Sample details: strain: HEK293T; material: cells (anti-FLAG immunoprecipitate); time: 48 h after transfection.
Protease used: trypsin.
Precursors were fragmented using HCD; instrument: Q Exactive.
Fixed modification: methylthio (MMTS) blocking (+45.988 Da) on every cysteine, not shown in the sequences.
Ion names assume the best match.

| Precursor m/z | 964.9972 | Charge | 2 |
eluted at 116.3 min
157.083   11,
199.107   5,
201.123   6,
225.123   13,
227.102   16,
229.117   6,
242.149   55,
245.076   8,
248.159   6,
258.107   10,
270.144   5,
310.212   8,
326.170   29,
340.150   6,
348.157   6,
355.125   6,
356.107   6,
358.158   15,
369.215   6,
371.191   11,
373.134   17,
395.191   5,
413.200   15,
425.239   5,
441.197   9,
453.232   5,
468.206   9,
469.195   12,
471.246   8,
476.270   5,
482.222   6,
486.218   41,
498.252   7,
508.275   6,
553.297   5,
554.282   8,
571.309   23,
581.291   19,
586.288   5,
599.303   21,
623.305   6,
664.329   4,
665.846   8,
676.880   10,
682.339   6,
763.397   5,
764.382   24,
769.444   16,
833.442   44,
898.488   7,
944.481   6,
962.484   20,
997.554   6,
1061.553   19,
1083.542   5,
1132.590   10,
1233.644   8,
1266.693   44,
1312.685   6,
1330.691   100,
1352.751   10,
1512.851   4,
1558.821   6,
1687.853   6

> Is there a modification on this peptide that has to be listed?
Yes. To be listed: oxidation on M13.

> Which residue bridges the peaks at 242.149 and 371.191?
The spacing of 129.042 matches glutamate (E), whose residue mass is 129.043.

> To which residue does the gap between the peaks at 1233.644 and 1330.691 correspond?
Spacing 97.047 -> proline (P), residue mass 97.053.

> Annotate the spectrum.
internal PT = 199.107; internal VT = 201.123; b2-NH3 = 225.123; internal EP = 227.102; internal DL = 229.117; b2 = 242.149; internal ED = 245.076; y2 = 248.159; internal QE = 258.107; internal PTA = 270.144; internal DLP = 326.170; internal EDL-H2O = 340.150; internal QED-H2O = 355.125; internal EDL = 358.158; internal PTAV = 369.215; b3 = 371.191; internal QED = 373.134; b4-H2O = 468.206; b4-NH3 = 469.195; y4 = 476.270; b4 = 486.218; internal PTAVE = 498.252; a5 = 571.309; b5-H2O = 581.291; internal PLM[Oxidation]EV = 586.288; b5 = 599.303; y5 = 623.305; y12 2+ = 665.846; y7-CH4SO = 769.444; y7 = 833.442; y8-CH4SO = 898.488; y8-H2O = 944.481; y8 = 962.484; y9-CH4SO = 997.554; y9 = 1061.553; y10 = 1132.590; y11 = 1233.644; y12-CH4SO = 1266.693; y12-H2O = 1312.685; y12 = 1330.691; y15 = 1687.853

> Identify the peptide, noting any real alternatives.
LQEDLPTAVEPLM[Oxidation]EVTK (near certain)